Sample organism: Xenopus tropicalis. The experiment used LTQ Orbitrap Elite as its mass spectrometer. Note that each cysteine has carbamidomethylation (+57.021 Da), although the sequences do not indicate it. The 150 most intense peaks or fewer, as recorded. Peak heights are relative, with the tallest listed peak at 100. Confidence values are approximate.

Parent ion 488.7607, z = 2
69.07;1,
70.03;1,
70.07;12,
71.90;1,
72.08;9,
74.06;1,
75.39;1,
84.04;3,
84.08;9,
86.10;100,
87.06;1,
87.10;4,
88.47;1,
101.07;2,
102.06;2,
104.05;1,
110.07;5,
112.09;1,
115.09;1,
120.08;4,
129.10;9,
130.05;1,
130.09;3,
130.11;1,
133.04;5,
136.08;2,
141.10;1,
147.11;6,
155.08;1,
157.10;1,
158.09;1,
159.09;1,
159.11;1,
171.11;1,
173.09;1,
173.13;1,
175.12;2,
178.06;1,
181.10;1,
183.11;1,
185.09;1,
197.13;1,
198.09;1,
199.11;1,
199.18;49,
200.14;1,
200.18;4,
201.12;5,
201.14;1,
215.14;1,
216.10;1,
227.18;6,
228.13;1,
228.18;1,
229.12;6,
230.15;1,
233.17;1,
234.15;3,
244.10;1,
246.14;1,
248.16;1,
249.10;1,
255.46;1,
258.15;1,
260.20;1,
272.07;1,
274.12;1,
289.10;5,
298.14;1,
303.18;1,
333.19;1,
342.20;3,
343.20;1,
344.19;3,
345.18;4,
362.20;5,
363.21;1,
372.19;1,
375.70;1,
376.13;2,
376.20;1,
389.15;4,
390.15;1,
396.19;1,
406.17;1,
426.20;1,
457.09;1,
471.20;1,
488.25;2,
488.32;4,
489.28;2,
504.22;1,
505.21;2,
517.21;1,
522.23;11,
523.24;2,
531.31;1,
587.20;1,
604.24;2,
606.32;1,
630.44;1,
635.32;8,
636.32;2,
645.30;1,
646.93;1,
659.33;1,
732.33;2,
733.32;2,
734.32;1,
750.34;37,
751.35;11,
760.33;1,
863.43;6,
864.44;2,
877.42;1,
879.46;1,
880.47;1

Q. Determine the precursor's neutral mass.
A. 975.507 Da, calculated as (m/z − 1.00728) × 2.

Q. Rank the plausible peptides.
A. LIDLCQSK
Estimated probability: 99%

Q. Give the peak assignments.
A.
84.04	imm. Q-NH3
84.08	imm. K-NH3
86.10	imm. L/I
87.10	imm. L/I M+1
101.07	imm. Q
129.10	y1-H2O
130.09	y1-NH3
130.11	y1-H2O M+1
133.04	imm. C(cam)
147.11	y1
198.09	int(QS-H2O)
199.18	a2
200.18	a2 M+1
201.12	int(ID-CO)
216.10	int(QS)
227.18	b2
228.18	b2 M+1
229.12	int(ID)
234.15	y2
274.12	int(LC)
289.10	int(CQ)
342.20	b3
343.20	b3 M+1
344.19	y3-H2O
345.18	y3-NH3
362.20	y3
363.21	y3 M+1
376.13	int(CQS)
389.15	int(DLC)
390.15	int(DLC) M+1
504.22	y4-H2O
505.21	y4-NH3
517.21	int(DLCQ)
522.23	y4
523.24	y4 M+1
635.32	y5
636.32	y5 M+1
732.33	y6-H2O
733.32	y6-NH3
734.32	y6-NH3 M+1
750.34	y6
751.35	y6 M+1
863.43	y7
864.44	y7 M+1

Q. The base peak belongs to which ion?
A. What appears at m/z 86.10 is imm. L/I, namely the immonium ion of leucine or isoleucine.

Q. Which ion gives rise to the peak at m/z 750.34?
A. What appears at m/z 750.34 is y6, namely the last 6 residues (DLCQSK), charge 1+.

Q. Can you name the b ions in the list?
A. b2 and b3.